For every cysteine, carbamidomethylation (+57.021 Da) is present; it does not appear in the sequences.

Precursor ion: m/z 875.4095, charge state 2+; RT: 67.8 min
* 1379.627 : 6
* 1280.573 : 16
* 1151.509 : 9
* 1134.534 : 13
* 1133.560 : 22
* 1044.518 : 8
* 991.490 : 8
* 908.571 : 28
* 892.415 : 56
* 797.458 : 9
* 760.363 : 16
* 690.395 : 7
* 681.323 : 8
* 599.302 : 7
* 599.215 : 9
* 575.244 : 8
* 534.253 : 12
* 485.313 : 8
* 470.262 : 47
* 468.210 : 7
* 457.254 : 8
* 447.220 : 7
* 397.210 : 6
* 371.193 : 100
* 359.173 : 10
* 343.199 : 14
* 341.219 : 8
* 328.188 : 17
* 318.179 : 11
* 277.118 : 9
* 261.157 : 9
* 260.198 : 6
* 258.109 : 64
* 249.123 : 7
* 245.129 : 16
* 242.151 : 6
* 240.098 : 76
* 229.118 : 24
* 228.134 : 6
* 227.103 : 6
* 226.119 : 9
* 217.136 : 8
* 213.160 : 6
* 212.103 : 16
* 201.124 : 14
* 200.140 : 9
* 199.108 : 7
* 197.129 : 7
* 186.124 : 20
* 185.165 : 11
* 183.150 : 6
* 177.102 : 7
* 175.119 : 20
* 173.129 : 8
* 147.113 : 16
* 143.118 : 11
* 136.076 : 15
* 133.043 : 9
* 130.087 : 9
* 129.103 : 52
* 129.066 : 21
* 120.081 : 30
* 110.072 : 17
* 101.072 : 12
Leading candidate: (ac)-SQLVECVPNFSEGKN, 99%
Mass error: +0.3 ppm
Source protein: Formimidoyltransferase-cyclodeaminase (FTCD, O95954)
Protein positions: 2-16
Protein's organism: Homo sapiens
Interpreted peaks:
y2: 261.157
y3: 318.179
y4: 447.220
y5: 534.253
y6: 681.323
y8: 892.415
y9: 991.490
y10: 1151.509
y11: 1280.573
y12: 1379.627
b2: 258.109
b3: 371.193
b4: 470.262
b5: 599.302
b2-H2O: 240.098
a3: 343.199
int. LV-CO: 185.165
int. GK: 186.124
int. VP: 197.129
int. VE-CO: 201.124
int. PN: 212.103
int. LV: 213.160
int. VE: 229.118
int. QL: 242.151
int. QLV: 341.219
int. PNF: 359.173
int. PNFSE: 575.244
Imm-Q: 101.072
Imm-F: 120.081
Imm-C(cam): 133.043

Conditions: Biological source: Homo sapiens. Sample details: material: liver tissue; method: LC-MS/MS, Q Exactive HF. Fragmentation method: HCD.